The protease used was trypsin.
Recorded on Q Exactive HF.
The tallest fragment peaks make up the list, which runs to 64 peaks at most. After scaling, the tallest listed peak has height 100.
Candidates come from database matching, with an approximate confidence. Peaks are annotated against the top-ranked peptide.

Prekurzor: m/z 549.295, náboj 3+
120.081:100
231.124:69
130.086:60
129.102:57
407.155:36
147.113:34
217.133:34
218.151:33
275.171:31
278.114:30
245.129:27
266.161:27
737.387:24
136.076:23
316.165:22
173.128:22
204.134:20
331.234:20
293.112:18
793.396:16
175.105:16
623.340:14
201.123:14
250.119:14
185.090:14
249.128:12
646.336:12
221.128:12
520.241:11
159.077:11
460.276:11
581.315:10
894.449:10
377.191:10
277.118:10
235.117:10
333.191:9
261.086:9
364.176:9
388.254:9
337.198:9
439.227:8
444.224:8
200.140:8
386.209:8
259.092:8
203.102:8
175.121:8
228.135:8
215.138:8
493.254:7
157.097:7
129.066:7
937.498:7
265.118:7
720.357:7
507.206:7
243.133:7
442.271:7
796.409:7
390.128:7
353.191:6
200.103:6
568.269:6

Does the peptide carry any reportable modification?
Negative.

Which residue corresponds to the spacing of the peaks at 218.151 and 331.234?
The match is leucine or isoleucine (L/I): gap 113.083, residue mass 113.084.

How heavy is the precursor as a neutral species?
Mass (neutral) 1644.863 Da, computed as (m/z − 1.00728) × 3.

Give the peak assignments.
147.113 y1+ +K
218.151 y2+ +A
331.234 y3+ +I
460.276 y4+ +E
623.340 y5+ +Y
737.387 y6+ +N
937.498 y8+ +SL
266.161 b2+ +KH
581.315 b5+ +PFA
796.409 b7+ +QS
129.102 y1-H2O+
130.086 y1-NH3+
200.140 y2-H2O+
201.123 y2-NH3+
720.357 y6-NH3+
493.254 b4-NH3+
316.165 int PFA
407.155 int NYE
444.224 int PFAQ
520.241 int LNYE
120.081 imm. F
136.076 imm. Y

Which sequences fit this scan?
{"KHPFAQSLNYEIAK": "99%"}